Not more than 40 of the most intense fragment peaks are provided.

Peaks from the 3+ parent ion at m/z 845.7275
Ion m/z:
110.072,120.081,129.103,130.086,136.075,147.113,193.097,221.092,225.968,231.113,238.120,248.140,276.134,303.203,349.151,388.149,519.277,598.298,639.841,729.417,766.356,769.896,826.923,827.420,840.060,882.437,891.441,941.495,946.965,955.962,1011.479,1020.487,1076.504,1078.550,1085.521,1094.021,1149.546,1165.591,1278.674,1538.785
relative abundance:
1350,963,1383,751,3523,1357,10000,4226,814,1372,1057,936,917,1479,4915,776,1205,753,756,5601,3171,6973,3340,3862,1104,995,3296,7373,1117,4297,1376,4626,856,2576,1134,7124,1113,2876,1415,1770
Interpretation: GYQFEEENPYLSHPDPLSEGVK
Confidence: 99%
Alternatives: nothing close
Modified residues: none
Elemental formula: C114H163N27O39
Calculated monoisotopic mass: 2534.1601 Da
Precursor mass error: +0.2 ppm
Matched intensity: 91%
Order not fixed by the main ion series: G1-Y2, P9-Y10, P14-D15, P16-L17, S18-E19, G20-V21
Annotated peaks: 110.07 (Imm-H); 120.08 (Imm-F); 129.10 (y1-H2O); 130.09 (y1-NH3); 136.08 (Imm-Y); 147.11 (y1); 193.10 (a2); 221.09 (b2); 248.14 (int. QF-CO); 276.13 (int. QF); 303.20 (y3); 349.15 (b3); 519.28 (y5); 598.30 (int. PYLSH); 639.84 (y12(2+)); 729.42 (y7); 769.90 (y14(2+)); 826.92 (y15(2+)); 827.42 (y8-NH3); 840.06 (precursor-NH3(3+)); 882.44 (y16-H2O(2+)); 891.44 (y16(2+)); 941.50 (y9); 946.97 (y17-H2O(2+)); 955.96 (y17(2+)); 1011.48 (y18-H2O(2+)); 1020.49 (y18(2+)); 1078.55 (y10); 1094.02 (y19(2+)); 1149.55 (y20-NH3(2+)); 1165.59 (y11); 1278.67 (y12); 1538.79 (y14)

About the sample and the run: The sample is from Scophthalmus maximus. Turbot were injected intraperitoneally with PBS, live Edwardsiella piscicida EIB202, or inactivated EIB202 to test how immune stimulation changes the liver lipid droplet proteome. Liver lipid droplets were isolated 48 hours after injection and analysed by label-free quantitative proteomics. The sample: material: liver lipid droplets; time: 48 hours post-injection; treatment: PBS injection (control). For digestion, trypsin was used. Instrument: Q Exactive HF, HCD.